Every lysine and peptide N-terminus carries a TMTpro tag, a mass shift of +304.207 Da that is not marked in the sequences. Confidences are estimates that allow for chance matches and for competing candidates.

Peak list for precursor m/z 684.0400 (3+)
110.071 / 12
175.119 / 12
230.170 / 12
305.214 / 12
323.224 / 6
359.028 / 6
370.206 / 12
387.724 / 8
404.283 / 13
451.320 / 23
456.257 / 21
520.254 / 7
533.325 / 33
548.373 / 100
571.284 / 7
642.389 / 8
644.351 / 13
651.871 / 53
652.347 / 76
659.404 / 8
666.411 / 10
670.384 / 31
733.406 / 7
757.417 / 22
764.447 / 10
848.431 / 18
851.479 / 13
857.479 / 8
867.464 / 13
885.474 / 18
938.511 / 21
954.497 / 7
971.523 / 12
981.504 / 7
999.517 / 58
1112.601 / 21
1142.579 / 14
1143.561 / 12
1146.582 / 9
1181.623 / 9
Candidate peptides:
1. VEHSQNLSSSEPK (prob. 0.99)
Elemental formula: C75[13C]14H146N20[15N]4O30 | Error: -0.3 ppm | Cleavages seen: 11 of 12 | From protein: Ral GTPase-activating protein subunit alpha-2 (Ralgapa2, A3KGS3) | Position in protein: 783-795 | Taxon: Mus musculus | Residues whose order the peaks leave open: S10-E11
Annotation: 451.320 [y1]; 548.373 [y2]; 764.447 [y4]; 851.479 [y5]; 938.511 [y6]; 404.283 [b1]; 533.325 [b2]; 670.384 [b3]; 757.417 [b4]; 885.474 [b5]; 999.517 [b6]; 1112.601 [b7]; 659.404 [y3-H2O]; 370.206 [b4-H2O^2]; 867.464 [b5-H2O]; 981.504 [b6-H2O]; 1181.623 [b8-H2O]; 642.389 [a3]; 857.479 [a5]; 971.523 [a6]; 110.071 [immonium H]; 305.214 [whole tag]

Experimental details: Sample from Mus musculus. The sample: strain: C57BL/6J; genotype: wild type; mixed in run: ages 6, 15, 24 and 30 months. Digestion was done with trypsin. The instrument in this experiment was Orbitrap Fusion Lumos.